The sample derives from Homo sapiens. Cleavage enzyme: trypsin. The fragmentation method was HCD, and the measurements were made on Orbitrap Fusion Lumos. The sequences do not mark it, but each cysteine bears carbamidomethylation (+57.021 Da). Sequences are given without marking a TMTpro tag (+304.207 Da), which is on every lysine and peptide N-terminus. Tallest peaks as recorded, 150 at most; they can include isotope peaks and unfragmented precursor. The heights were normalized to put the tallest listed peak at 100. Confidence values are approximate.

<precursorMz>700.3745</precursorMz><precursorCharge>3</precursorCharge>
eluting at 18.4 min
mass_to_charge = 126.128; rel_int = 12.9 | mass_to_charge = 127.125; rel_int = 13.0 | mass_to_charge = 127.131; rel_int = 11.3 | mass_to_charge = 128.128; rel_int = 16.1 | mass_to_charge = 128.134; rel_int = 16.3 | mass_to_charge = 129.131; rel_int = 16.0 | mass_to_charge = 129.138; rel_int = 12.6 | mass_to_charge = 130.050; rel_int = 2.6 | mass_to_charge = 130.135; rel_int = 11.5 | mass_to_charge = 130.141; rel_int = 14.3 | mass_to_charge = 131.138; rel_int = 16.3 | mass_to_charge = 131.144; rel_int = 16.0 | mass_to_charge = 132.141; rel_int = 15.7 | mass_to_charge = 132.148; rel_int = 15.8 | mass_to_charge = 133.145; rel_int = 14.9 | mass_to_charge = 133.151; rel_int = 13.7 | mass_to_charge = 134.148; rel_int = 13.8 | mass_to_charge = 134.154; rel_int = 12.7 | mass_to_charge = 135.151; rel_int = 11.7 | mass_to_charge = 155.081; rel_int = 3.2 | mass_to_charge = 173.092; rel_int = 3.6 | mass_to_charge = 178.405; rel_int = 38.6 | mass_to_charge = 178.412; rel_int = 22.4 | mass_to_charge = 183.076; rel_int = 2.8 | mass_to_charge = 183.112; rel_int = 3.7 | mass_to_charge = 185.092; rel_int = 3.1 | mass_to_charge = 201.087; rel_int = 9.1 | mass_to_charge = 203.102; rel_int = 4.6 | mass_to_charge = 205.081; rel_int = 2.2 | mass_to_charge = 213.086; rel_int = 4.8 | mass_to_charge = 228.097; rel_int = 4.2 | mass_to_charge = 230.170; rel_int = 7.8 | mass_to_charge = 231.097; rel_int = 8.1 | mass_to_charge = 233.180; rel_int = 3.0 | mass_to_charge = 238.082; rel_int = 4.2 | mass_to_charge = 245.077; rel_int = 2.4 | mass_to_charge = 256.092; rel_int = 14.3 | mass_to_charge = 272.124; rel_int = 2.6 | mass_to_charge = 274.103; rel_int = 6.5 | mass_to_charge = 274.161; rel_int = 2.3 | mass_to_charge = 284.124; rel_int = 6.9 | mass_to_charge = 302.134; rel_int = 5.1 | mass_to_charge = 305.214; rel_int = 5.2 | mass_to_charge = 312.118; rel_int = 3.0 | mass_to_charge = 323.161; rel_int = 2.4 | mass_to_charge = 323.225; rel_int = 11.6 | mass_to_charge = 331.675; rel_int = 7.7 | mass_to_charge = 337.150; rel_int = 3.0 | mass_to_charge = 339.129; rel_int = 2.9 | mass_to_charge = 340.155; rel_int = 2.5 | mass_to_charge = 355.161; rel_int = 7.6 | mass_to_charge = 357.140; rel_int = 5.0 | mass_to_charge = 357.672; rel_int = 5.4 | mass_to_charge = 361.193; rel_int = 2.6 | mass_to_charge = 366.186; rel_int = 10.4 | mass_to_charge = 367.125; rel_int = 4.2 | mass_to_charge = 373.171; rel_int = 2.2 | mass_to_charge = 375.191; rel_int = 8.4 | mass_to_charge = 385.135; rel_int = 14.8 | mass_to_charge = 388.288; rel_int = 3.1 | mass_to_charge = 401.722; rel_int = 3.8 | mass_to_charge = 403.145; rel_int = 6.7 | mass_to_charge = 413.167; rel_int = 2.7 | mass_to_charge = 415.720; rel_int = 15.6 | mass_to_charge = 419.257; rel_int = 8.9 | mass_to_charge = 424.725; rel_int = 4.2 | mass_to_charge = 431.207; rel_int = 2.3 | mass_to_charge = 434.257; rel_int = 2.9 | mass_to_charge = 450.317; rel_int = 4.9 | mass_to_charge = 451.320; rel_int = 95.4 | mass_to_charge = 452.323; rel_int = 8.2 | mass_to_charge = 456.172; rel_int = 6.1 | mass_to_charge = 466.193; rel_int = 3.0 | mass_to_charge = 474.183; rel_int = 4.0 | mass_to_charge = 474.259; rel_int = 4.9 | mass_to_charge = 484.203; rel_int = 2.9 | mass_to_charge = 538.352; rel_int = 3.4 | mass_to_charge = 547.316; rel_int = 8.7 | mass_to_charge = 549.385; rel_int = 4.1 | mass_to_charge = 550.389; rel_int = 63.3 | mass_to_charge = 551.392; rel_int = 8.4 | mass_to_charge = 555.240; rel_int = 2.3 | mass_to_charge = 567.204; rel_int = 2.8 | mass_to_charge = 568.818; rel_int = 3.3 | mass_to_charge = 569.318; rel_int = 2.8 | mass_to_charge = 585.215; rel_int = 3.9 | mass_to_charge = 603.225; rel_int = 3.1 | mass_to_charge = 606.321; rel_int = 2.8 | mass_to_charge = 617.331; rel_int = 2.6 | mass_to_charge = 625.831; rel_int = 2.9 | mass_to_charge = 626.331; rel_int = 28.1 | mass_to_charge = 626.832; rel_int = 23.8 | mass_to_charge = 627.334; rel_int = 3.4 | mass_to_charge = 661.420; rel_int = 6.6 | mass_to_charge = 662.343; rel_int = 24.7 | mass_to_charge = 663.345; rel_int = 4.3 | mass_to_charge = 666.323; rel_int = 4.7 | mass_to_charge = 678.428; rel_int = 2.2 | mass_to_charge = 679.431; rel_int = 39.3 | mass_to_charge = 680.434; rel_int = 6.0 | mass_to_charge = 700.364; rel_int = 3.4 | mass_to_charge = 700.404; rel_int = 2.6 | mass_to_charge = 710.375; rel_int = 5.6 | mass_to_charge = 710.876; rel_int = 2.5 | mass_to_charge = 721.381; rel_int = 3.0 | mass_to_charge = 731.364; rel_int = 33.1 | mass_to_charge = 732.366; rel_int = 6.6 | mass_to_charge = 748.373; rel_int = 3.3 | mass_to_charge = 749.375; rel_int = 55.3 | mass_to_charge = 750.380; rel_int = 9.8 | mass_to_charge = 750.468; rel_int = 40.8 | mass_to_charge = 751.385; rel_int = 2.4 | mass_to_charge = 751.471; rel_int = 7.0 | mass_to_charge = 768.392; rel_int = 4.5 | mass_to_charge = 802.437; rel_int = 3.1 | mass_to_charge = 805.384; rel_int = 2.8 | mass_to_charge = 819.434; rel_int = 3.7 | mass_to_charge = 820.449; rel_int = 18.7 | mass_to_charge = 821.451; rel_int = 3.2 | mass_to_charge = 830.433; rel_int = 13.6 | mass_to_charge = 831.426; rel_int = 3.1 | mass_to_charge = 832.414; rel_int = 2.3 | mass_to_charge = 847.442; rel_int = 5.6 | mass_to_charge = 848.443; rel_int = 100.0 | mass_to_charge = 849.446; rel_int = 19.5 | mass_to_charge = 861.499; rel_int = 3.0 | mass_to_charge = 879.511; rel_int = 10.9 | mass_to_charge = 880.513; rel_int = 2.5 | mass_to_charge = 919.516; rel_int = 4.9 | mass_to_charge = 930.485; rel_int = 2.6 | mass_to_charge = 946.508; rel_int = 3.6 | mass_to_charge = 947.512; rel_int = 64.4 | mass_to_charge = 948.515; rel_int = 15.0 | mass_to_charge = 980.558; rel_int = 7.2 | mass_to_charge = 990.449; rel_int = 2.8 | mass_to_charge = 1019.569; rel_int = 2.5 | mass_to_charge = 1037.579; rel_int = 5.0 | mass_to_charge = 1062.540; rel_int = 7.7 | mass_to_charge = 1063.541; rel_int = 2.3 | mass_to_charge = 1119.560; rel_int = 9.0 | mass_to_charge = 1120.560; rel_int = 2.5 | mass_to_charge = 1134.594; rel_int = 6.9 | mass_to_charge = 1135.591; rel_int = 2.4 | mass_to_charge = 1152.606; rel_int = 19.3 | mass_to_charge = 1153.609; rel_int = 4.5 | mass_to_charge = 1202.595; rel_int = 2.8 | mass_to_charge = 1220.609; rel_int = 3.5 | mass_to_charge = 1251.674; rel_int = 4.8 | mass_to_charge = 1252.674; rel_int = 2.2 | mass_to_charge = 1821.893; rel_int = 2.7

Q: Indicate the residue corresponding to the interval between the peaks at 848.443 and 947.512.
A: The match is valine (V): gap 99.069, residue mass 99.068.

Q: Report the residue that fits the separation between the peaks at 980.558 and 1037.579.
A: Here the gap is 57.021, a match for glycine (G) with its residue mass of 57.021.

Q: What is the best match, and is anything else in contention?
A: NQDSVVN(deam)GTEAEVK, very strong, 99%

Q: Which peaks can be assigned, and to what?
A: 848.443 b(5), 451.320 y(1), 947.512 b(6), 550.389 y(2), 749.375 b(4), 750.468 y(4), 679.431 y(3), 731.364 b(4)-H2O, 662.343 b(3), 849.446 b(5) 13C, 1152.606 y(8), 820.449 a(5), 131.138 reporter, 128.134 reporter, 128.128 reporter, 129.131 reporter, 131.144 reporter, 132.148 reporter, 132.141 reporter, 948.515 b(6) 13C, 133.145 reporter, 130.141 reporter, 256.092 N(deam)GT-H2O internal, 134.148 reporter, 133.151 reporter, 830.433 b(5)-H2O, 127.125 reporter, 126.128 reporter, 134.154 reporter, 129.138 reporter, 135.151 reporter, 130.135 reporter, 127.131 reporter, 879.511 y(5), 750.380 b(4) 13C, 201.087 EA internal, 1119.560 b(8), 419.257 b(1), 547.316 b(2), 551.392 y(2) 13C, 452.323 y(1) 13C, 231.097 TE internal, 1062.540 b(7), 980.558 y(6), 751.471 y(4) 13C, 284.124 DSV-H2O internal, 1134.594 y(8)-H2O, 403.145 N(deam)GTE internal, 732.366 b(4)-H2O 13C, 661.420 y(3)-H2O, 274.103 N(deam)GT internal, 680.434 y(3) 13C, 305.214 whole tag, 302.134 DSV internal, 1037.579 y(7), 919.516 a(6), 1251.674 y(9), 213.086 TE-H2O internal, 203.102 TE-CO internal, 768.392 y(12)-NH3²⁺, 1153.609 y(8) 13C, 663.345 b(3) 13C, 173.092 EA-CO internal, 1220.609 b(9), 821.451 a(5) 13C, 721.381 a(4), 861.499 y(5)-H2O, 183.076 EA-H2O internal, 1202.595 b(9)-H2O, 272.124 VN(deam)G internal, 930.485 b(6)-NH3, 617.331 y(9)-H2O²⁺, 880.513 y(5) 13C, 1019.569 y(7)-H2O, 1120.560 b(8) 13C, 751.385 b(4) 13C2, 1135.591 y(8)-H2O 13C, 832.414 y(13)-NH3²⁺, 1063.541 b(7) 13C, 373.171 VN(deam)GT internal, 1252.674 y(9) 13C